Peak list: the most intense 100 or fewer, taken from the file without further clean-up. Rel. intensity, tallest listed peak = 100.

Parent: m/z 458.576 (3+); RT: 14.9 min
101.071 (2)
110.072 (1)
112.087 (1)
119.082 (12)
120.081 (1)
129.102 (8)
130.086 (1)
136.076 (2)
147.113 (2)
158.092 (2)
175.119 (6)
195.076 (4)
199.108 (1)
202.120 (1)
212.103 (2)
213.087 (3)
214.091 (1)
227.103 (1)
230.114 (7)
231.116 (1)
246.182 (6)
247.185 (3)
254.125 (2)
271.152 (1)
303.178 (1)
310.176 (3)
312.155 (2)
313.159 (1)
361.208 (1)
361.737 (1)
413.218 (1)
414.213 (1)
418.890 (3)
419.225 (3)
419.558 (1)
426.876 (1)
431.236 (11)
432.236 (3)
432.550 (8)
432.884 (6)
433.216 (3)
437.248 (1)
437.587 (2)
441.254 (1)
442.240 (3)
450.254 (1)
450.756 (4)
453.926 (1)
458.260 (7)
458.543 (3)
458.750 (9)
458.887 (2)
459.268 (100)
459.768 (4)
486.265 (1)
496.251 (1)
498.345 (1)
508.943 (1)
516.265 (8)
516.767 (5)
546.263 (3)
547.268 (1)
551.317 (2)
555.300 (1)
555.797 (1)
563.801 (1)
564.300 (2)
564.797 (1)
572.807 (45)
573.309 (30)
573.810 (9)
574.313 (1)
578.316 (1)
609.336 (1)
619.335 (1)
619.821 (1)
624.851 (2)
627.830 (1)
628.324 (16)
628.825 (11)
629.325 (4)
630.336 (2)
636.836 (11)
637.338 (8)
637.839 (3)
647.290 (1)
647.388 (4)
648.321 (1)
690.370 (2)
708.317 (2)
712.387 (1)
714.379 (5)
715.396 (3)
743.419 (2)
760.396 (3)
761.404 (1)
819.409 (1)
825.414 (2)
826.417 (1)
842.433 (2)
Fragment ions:
- 175.12: y1
- 303.18: y2
- 431.24: y3
- 546.26: y4
- 760.40: y6
- 516.27: y8^2+
- 572.81: y9^2+
- 636.84: y10^2+
- 230.11: b2
- 158.09: y1-NH3
- 414.21: y3-NH3
- 563.80: y9-H2O^2+
- 627.83: y10-H2O^2+
- 628.32: y10-NH3^2+
- 212.10: b2-H2O
- 213.09: b2-NH3
- 202.12: a2
- 486.27: int(DRLT)
- 101.07: imm. Q
- 112.09: imm. R-NH3
- 214.09: b2-NH3 M+1
- 231.12: b2 M+1
- 432.24: y3 M+1
- 516.77: y8^2+ M+1
- 547.27: y4 M+1
- 573.31: y9^2+ M+1
- 573.81: y9^2+ M+2
- 574.31: y9^2+ M+3
- 628.83: y10-NH3^2+ M+1
- 629.33: y10-NH3^2+ M+2
- 637.34: y10^2+ M+1
- 637.84: y10^2+ M+2
- 761.40: y6 M+1
Rank 1: TQLDRLTDQQR
Reliability: 99%
PTMs: none | Elemental formula: C55H96N20O21 | Calculated mass: 1372.7059 Da | Share of listed intensity explained: 44% | Backbone bonds with an ion: 8 of 10 | Protein: Chromosome partition protein Smc (Amuc_0706, B2UQ08) | Location: 141-151 | Taxon: Akkermansia muciniphila | Observed mass: 1372.706 Da | Residues whose order the peaks leave open: D4-R5, L6-T7

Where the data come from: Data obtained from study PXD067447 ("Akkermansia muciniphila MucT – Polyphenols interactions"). The sample was obtained from Akkermansia muciniphila ATCC BAA-835. The sample: strain: MucT (ATCC BAA-835); material: cells; medium: basal medium; treatment: vehicle control; time: 12 h. Proteolysis was carried out with trypsin. Note that the data were acquired on Orbitrap Exploris 480 with HCD fragmentation.